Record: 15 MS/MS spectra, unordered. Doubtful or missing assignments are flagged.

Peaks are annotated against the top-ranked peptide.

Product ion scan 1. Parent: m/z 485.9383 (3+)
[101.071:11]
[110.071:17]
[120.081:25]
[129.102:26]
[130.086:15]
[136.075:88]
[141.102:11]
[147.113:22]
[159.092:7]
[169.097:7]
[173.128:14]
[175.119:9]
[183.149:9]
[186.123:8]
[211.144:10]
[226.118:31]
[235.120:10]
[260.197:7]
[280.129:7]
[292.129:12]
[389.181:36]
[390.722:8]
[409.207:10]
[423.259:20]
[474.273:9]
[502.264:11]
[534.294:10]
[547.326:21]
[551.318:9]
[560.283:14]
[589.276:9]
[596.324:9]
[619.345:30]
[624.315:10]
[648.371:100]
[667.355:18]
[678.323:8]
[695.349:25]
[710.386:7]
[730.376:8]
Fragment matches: imm Q = 101.071, imm F = 120.081, y1-H2O = 129.102, y1-NH3 = 130.086, imm Y = 136.075, y1 = 147.113, int(LP-CO) = 183.149, int(LP) = 211.144, int(PQ) = 226.118, y2 = 260.197, b2 = 292.129, int(PQY) = 389.181, y3 = 423.259, int(LPQY) = 502.264, y4-NH3 = 534.294, y4 = 551.318, b4 = 624.315, y5 = 648.371, a5 = 667.355, b5-NH3 = 678.323, b5 = 695.349
Best candidate: YQK[Carbamidomethyl]FALPQYLK
Certainty: 70%
Measured neutral mass: 1454.793 Da

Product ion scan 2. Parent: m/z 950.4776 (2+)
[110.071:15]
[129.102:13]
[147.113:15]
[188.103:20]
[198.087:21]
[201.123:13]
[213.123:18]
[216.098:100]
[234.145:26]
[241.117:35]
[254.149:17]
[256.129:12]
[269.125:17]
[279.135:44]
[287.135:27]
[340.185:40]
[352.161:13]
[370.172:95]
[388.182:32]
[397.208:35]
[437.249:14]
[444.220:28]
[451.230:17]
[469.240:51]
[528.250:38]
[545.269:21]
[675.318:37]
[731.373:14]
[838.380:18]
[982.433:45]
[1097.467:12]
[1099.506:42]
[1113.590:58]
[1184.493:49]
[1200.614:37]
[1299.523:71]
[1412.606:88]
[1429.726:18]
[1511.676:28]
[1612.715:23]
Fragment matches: y4 = 444.220, y5 = 545.269, y7 = 731.373, y11 = 1113.590, y12 = 1200.614, y14 = 1429.726
Best candidate: D[Dehydrated]IIM[Oxidation]TQSPATLSVTPGDR
Certainty: 35%
Measured neutral mass: 1898.941 Da

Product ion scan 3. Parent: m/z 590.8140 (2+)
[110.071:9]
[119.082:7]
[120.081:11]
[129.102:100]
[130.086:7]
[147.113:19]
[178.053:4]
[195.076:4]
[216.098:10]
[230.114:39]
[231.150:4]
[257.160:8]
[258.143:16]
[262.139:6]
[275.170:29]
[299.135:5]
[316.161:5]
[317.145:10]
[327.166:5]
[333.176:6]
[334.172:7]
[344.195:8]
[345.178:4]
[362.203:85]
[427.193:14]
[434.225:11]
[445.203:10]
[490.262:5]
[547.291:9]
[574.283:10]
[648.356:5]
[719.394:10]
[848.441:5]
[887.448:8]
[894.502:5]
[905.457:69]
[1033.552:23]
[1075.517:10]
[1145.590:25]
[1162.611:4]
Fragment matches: imm F = 120.081, y1-H2O = 129.102, y1-NH3 = 130.086, y1 = 147.113, y2 = 262.139, y3 = 333.176, y4 = 434.225, b4-NH3 = 445.203, y6 = 648.356, y7 = 719.394, y10 = 1033.552
Best candidate: FQ[Deamidated]GKATITADK
Certainty: 98%
Measured neutral mass: 1179.613 Da

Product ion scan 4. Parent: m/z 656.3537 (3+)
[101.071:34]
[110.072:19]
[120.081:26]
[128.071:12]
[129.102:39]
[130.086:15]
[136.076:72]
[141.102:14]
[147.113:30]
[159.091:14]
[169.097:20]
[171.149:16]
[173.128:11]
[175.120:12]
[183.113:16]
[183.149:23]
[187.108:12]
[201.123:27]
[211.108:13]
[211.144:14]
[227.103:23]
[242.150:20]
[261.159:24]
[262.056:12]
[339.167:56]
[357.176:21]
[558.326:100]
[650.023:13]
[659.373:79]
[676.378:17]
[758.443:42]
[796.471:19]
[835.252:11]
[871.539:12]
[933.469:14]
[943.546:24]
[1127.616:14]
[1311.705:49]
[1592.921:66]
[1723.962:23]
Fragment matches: imm Q = 101.071, y1-H2O = 129.102, y1-NH3 = 130.086, y1 = 147.113, a2 = 201.123, b2-H2O = 211.108, b3-H2O = 339.167, b3 = 357.176, y6 = 558.326, y7 = 659.373, y8 = 758.443, y9 = 871.539
Best candidate: EVQLQQSGPELVTPGASVK
Certainty: 40%
Measured neutral mass: 1966.039 Da

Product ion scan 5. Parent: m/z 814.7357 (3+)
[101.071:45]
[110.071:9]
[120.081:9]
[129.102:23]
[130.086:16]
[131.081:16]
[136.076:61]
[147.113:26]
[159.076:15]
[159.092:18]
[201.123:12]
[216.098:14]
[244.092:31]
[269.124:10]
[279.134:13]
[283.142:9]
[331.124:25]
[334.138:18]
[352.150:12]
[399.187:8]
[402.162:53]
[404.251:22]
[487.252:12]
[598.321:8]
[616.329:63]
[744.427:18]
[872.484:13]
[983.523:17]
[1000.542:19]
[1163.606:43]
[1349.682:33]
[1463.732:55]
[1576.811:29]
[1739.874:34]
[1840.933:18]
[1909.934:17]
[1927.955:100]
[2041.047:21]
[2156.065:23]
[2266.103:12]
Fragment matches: imm Q = 101.071, y1-H2O = 129.102, y1-NH3 = 130.086, a2 = 131.081, imm Y = 136.076, y1 = 147.113, b2 = 159.076, imm W = 159.092, int(IS) = 201.123, int(SQ) = 216.098, int(QD) = 244.092, b3-H2O = 269.124, int(SQD) = 331.124, int(STY-H2O) = 334.138, int(STY) = 352.150, b4 = 402.162, y4 = 404.251, y6-H2O = 598.321, y6 = 616.329, y7 = 744.427, y8 = 872.484, y9-NH3 = 983.523, y9 = 1000.542, y10 = 1163.606, y11 = 1349.682, y12 = 1463.732, y13 = 1576.811, y14 = 1739.874, y15 = 1840.933, y16-H2O = 1909.934, y16 = 1927.955, y17 = 2041.047, y18 = 2156.065, y19-H2O = 2266.103
Best candidate: ASQDISTYLNWYQQKPDGTVK
Certainty: 75%
Measured neutral mass: 2441.185 Da

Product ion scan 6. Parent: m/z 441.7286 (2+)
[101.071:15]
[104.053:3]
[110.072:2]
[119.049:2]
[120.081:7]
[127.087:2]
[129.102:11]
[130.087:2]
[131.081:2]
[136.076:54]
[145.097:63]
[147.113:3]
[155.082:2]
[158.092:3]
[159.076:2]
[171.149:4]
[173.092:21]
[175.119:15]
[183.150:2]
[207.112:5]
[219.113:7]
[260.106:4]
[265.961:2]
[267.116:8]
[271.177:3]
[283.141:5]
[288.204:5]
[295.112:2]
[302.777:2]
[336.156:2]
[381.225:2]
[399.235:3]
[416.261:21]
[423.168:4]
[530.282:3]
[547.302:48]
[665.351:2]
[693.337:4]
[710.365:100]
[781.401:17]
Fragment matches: imm Q = 101.071, imm M = 104.053, imm Y = 136.076, a2 = 145.097, b2-H2O = 155.082, y1-NH3 = 158.092, b2 = 173.092, y1 = 175.119, int(MQ) = 260.106, int(YM-CO) = 267.116, y2-NH3 = 271.177, y2 = 288.204, int(YM) = 295.112, b3 = 336.156, y3-NH3 = 399.235, y3 = 416.261, int(YMQ) = 423.168, y4 = 547.302, y5-NH3 = 693.337, y5 = 710.365, y6 = 781.401
Best candidate: TAYMQLR
Certainty: 99%
Measured neutral mass: 881.443 Da; Specificity: one end was not made by the enzyme

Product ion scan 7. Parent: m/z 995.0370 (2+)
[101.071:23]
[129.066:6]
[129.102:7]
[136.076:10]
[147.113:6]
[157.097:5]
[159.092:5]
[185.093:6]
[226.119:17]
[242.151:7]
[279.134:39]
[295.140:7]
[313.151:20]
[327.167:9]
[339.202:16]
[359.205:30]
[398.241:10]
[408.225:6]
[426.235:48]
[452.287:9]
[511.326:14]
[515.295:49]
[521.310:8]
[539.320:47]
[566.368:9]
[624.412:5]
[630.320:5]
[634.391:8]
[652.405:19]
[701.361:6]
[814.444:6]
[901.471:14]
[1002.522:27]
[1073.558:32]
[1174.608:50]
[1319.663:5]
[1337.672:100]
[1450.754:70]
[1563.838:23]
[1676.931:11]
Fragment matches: imm Q = 101.071, imm Y = 136.076, a2 = 157.097, b2 = 185.093, int(PQ) = 226.119, int(QL) = 242.151, b3-H2O = 295.140, b3 = 313.151, int(PQL) = 339.202, y3 = 359.205, a4 = 398.241, b4-H2O = 408.225, b4 = 426.235, int(PQLL) = 452.287, a5 = 511.326, y5 = 515.295, b5-H2O = 521.310, b5 = 539.320, a6 = 624.412, y6 = 630.320, b6-H2O = 634.391, b6 = 652.405, y7 = 701.361, y8 = 814.444, y9 = 901.471, y10 = 1002.522, y11 = 1073.558, y12 = 1174.608, y13-H2O = 1319.663, y13 = 1337.672, y14 = 1450.754, y15 = 1563.838, y16 = 1676.931
Best candidate: SPQLLIYTATSLADGVPSR
Certainty: 75%
Measured neutral mass: 1988.059 Da

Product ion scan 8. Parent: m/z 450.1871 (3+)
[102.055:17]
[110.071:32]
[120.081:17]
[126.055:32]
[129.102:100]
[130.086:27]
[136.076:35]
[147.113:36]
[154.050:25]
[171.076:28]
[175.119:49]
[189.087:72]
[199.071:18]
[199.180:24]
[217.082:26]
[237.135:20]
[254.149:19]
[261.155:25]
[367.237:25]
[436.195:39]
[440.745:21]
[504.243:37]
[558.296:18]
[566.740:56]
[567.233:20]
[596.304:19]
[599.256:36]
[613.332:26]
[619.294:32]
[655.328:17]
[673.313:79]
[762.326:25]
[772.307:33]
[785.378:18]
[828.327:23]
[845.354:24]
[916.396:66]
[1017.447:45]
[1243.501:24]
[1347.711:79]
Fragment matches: imm E = 102.055, imm Y = 136.076, y1 = 175.119, a2 = 189.087, b2-H2O = 199.071, b2 = 217.082, y3 = 436.195, y9 2+ = 566.740, y4 = 599.256, y5 = 762.326, y6-NH3 = 828.327, y6 = 845.354, y7 = 916.396, y8 = 1017.447, y10-H2O = 1243.501
Best candidate: SEDTAT[Dehydrated]YYC[Carbamidomethyl]TR
Certainty: 85%
Measured neutral mass: 1347.539 Da

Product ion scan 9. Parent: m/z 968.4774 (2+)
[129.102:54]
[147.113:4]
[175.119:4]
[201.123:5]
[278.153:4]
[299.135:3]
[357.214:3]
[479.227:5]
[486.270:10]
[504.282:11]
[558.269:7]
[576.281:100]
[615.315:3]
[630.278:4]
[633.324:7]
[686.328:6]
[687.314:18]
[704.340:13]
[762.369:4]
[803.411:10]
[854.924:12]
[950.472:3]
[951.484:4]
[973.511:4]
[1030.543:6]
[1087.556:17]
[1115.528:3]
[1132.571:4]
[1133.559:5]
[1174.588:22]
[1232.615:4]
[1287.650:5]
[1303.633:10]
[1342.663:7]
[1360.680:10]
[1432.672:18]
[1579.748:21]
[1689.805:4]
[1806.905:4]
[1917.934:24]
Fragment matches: y1-H2O = 129.102, y1 = 147.113, a2 = 201.123, y2 = 278.153, int(PGGS) = 299.135, b3 = 357.214, y5 = 479.227, b4-H2O = 486.270, b4 = 504.282, y6-H2O = 558.269, y6 = 576.281, b5-H2O = 615.315, b5 = 633.324, y7-H2O = 686.328, y7-NH3 = 687.314, y7 = 704.340, b6 = 762.369, y8 = 803.411, y10 = 973.511, y11 = 1030.543, y12 = 1087.556, b11-H2O = 1115.528, b11 = 1133.559, y13 = 1174.588, b12 = 1232.615, y14 = 1303.633, b13-H2O = 1342.663, b13 = 1360.680, y15 = 1432.672, y16 = 1579.748, y18 = 1806.905
Best candidate: EVKFEESGGGLVQPGGSMK
Certainty: 75%
Measured neutral mass: 1934.940 Da

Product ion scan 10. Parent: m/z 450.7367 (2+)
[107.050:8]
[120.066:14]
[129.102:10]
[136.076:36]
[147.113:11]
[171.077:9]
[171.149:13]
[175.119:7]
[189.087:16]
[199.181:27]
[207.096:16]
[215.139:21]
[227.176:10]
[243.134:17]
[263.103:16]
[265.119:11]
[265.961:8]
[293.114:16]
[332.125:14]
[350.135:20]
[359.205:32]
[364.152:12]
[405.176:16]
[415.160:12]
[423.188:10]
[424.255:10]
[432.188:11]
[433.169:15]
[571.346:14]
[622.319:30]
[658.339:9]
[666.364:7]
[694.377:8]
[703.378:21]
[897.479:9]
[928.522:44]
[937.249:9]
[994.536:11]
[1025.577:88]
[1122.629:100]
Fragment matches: y1 = 120.066, y2-H2O = 189.087, y2 = 207.096, a2 = 215.139, b2 = 243.134, y7 = 658.339, b7 = 694.377
Best candidate: LEPSGPIST
Certainty: 60%
Measured neutral mass: 899.459 Da

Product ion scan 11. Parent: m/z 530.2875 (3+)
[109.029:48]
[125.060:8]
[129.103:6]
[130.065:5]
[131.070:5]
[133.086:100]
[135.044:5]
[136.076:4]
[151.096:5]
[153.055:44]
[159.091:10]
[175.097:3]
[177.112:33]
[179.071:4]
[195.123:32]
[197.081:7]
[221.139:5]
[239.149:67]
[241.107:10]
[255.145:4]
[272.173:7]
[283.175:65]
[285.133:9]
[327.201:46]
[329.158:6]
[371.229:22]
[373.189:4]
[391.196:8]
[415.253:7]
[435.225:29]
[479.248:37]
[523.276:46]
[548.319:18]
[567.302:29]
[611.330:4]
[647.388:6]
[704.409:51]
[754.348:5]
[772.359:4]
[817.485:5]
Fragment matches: imm Y = 136.076, imm W = 159.091, y2-NH3 = 255.145, y2 = 272.173, y4 = 548.319, y5 = 647.388, y6 = 704.409, b7-H2O = 754.348, b7 = 772.359, y7 = 817.485
Best candidate: TGQGLEWIGVIYPR
Certainty: 40%
Measured neutral mass: 1587.841 Da

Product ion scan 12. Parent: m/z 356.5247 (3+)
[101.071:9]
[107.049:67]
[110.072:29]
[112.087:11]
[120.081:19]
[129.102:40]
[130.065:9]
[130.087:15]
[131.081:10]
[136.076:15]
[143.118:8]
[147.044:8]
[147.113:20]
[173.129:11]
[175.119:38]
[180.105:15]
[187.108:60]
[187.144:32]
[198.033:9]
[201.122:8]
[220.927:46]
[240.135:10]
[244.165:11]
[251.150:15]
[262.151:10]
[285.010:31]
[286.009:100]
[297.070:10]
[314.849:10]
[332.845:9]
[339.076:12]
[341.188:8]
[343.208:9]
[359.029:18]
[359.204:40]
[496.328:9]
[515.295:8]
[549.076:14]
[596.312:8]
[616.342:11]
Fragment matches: imm H = 110.072, imm R-NH3 = 112.087, y1 = 175.119, y3 2+ = 180.105, y2 = 262.151, y3 = 359.204, y5 = 515.295, y6 = 616.342
Best candidate: SNLHTGVPSR
Certainty: 99%
Measured neutral mass: 1066.552 Da; Specificity: one end was not made by the enzyme

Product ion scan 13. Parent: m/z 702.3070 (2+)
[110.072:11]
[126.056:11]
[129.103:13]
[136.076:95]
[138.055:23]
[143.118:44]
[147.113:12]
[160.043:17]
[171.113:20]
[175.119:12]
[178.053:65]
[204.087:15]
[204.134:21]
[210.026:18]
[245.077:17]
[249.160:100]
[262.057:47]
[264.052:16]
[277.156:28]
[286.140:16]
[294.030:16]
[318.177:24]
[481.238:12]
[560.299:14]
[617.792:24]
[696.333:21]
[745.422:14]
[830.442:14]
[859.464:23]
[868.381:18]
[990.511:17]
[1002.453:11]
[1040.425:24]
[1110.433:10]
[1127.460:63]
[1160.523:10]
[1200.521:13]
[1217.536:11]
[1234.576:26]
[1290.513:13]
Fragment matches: y1-H2O = 129.103, imm Y = 136.076, y1 = 147.113, y2 = 204.134, a2 = 249.160, b2 = 277.156, y3 = 318.177, y4 = 481.238, y6 = 696.333, y8 = 868.381, y10 = 1040.425, y11-NH3 = 1110.433, y11 = 1127.460, y12 = 1290.513
Best candidate: IYSGDGDTNYNGK
Certainty: 75%
Measured neutral mass: 1402.599 Da

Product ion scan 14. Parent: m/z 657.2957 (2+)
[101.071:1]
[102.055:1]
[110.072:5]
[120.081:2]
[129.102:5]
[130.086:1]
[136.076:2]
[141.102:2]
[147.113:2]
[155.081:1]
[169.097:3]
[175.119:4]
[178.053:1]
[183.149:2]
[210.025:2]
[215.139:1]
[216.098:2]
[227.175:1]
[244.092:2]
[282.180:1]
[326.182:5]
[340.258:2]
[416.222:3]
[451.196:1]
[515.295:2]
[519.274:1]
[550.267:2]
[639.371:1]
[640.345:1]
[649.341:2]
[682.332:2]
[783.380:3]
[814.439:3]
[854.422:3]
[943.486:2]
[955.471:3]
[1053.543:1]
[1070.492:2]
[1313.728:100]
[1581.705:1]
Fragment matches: imm E = 102.055, imm Y = 136.076, y1 = 175.119, a2 = 216.098, b2 = 244.092, y4 = 519.274, y5 = 682.332, y6 = 783.380, y7 = 854.422, y8 = 955.471, y9 = 1070.492
Best candidate: NEDTATYLC[Carbamidomethyl]AR
Certainty: 40%
Measured neutral mass: 1312.577 Da

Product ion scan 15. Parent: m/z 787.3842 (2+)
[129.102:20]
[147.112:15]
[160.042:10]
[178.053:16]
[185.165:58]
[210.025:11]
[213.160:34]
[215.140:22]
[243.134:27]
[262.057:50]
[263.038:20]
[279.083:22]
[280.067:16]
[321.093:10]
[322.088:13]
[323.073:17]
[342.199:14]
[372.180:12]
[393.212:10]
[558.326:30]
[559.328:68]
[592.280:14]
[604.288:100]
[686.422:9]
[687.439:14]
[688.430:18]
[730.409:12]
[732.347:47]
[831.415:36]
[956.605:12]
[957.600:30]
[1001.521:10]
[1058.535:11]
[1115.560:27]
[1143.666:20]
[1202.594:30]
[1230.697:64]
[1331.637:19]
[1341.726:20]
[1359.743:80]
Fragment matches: y1-H2O = 129.102, y1 = 147.112, a2 = 215.140, b2 = 243.134, b3 = 372.180, y6 = 604.288, y7 = 732.347, y8 = 831.415, y10 = 1001.521, y11 = 1058.535, y12 = 1115.560, y13 = 1202.594, y14 = 1331.637
Best candidate: LEESGGGLVQPGGS[Formyl]MK
Certainty: 80%
Other candidates: IEESGGGLVQPGGS[Formyl]MK (5%)
Measured neutral mass: 1572.754 Da

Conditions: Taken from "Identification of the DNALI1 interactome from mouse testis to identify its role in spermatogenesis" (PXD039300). Organism(s): Mus musculus. The digesting enzyme was trypsin. Fragments with a clear isotope pattern were recalculated as singly charged ions.